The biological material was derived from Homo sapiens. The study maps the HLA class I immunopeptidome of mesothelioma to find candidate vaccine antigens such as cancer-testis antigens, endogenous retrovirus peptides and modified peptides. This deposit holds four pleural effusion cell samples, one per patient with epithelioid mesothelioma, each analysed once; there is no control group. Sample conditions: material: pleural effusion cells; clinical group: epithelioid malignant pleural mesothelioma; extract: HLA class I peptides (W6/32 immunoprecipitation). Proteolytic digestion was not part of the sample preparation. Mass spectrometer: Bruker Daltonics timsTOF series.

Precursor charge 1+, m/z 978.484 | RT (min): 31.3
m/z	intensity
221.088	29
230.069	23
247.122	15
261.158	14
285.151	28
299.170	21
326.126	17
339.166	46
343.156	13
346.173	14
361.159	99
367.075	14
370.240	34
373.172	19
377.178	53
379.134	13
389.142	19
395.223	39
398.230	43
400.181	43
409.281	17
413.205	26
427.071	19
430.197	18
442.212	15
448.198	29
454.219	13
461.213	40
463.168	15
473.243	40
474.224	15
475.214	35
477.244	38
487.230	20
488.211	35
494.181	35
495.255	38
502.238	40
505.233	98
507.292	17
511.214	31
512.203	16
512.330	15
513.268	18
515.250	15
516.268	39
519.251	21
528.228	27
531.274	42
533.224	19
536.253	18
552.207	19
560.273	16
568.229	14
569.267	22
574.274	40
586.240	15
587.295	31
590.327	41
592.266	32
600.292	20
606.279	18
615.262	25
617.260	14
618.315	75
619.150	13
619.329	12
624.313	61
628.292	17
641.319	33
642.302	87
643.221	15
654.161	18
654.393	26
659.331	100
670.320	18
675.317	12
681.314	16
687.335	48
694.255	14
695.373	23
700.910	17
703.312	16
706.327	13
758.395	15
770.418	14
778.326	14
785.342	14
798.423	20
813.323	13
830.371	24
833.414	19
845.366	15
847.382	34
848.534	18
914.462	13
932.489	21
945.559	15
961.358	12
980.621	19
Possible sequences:
1. GYVQGINDL 99%
Modifications: none
Elemental formula: C43H67N11O15
Monoisotopic mass: 977.4818 Da
Share of listed intensity explained: 38%
Bond coverage: 7 of 8
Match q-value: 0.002
Residues whose order the peaks leave open: G1-Y2
Marked peaks: 247.12 y2+; 361.16 y3+; 531.27 y5+; 659.33 y6+; 758.40 y7+; 221.09 b2+; 505.23 b5+; 618.32 b6+; 847.38 b8+; 343.16 y3-H2O+; 513.27 y5-H2O+; 641.32 y6-H2O+; 642.30 y6-NH3+; 430.20 b4-H2O+; 487.23 b5-H2O+; 488.21 b5-NH3+; 600.29 b6-H2O+; 830.37 b8-NH3+; 477.24 a5+; 590.33 a6+; 285.15 VQG internal; 299.17 QGI internal; 398.23 VQGI internal; 400.18 GIND internal; 413.21 QGIN internal; 619.33 b6+ iso1